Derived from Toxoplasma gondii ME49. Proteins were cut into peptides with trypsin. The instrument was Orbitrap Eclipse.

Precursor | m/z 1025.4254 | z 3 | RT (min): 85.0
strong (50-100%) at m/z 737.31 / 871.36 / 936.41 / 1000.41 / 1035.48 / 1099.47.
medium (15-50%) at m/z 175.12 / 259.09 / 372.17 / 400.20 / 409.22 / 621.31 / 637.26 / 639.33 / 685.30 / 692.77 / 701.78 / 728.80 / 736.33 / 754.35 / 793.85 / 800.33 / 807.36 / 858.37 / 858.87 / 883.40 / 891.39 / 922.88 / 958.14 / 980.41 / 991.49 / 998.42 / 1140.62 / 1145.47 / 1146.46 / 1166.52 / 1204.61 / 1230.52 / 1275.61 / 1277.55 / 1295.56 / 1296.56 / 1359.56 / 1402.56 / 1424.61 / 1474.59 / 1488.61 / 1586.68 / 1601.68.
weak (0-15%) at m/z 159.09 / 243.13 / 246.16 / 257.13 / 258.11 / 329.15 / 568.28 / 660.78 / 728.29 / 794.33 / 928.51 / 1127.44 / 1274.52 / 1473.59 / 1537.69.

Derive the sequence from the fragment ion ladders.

Charge 3+ and m/z 1025.4254 put the neutral mass of the precursor at 3073.254 Da.

Series: y; read from: C-terminus; start: water plus a proton (19.018):
y1 175.12: +156.10 = R
y2 246.16: +71.04 = A
y3 409.22: +163.06 = Y
y5 685.30: +276.08 = a gap (could be E + M(+15.99), in either order)
y6 800.33: +115.03 = D
y7 871.36: +71.03 = A
y8 1000.41: +129.05 = E
y9 1099.47: +99.06 = V
y10 1230.52: +131.05 = M
y11 1359.56: +129.04 = E
y12 1488.61: +129.05 = E
y13 1601.68: +113.07 = L/I
Beyond the last y ion, up to the whole peptide (MH+): 1472.58 = an unassigned stretch

Here is the b series, read from the N-terminus and starting from a proton (1.007):
b ion 400.20: +399.19 = an unassigned stretch
b ion 568.28: +168.08 = a gap (could be A + P, in either order)
b ion 639.33: +71.05 = A
b ion 754.35: +115.02 = D
b ion 883.40: +129.05 = E
b ion 998.42: +115.02 = D
b ion 1145.47: +147.05 = M(+15.99)
b ion 1402.56: +257.09 = a gap (could be C(+57.02) + P, or E + Q, in either order)
b ion 1473.59: +71.03 = A
b ion 1586.68: +113.09 = L/I

What the steps support is {399.19}{168.08}ADEDM(+15.99){257.09}ALEEMVEAD{276.08}YAR; they leave the rest open. Mass does not tell L from I, so L stands for either.

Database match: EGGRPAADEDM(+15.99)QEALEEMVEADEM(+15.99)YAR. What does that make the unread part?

- EGGR: calculated 399.187, observed 399.19
- PA: calculated 168.090, observed 168.08
- QE: calculated 257.101, observed 257.09
- EM(+15.99): calculated 276.078, observed 276.08
The peptide's calculated mass is 3073.259 Da.

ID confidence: 0.99
Peaks accounted for: 175.12 y1, 243.13 int(LE), 246.16 y2, 258.11 int(QE), 259.09 int(EE), 329.15 int(QEA), 372.17 int(LEE), 400.20 b4, 409.22 y3, 568.28 b6, 621.31 b7-H2O, 637.26 b12++, 639.33 b7, 685.30 y5, 692.77 b13-H2O++, 701.78 b13++, 728.29 b14-H2O++, 728.80 b14-NH3++, 736.33 b8-H2O, 737.31 b14++, 754.35 b8, 793.85 b15++, 800.33 y6, 807.36 y7-CH4SO, 858.37 b16++, 858.87 b16++ iso1, 871.36 y7, 883.40 b9, 922.88 b17++, 936.41 y8-CH4SO, 980.41 b10-H2O, 998.42 b10, 1000.41 y8, 1035.48 y9-CH4SO, 1099.47 y9, 1127.44 b11-H2O, 1145.47 b11, 1166.52 y10-CH4SO, 1230.52 y10, 1295.56 y11-CH4SO, 1296.56 y11-CH4SO iso1, 1359.56 y11, 1402.56 b13, 1424.61 y12-CH4SO, 1473.59 b14, 1474.59 b14 iso1, 1488.61 y12, 1537.69 y13-CH4SO, 1586.68 b15, 1601.68 y13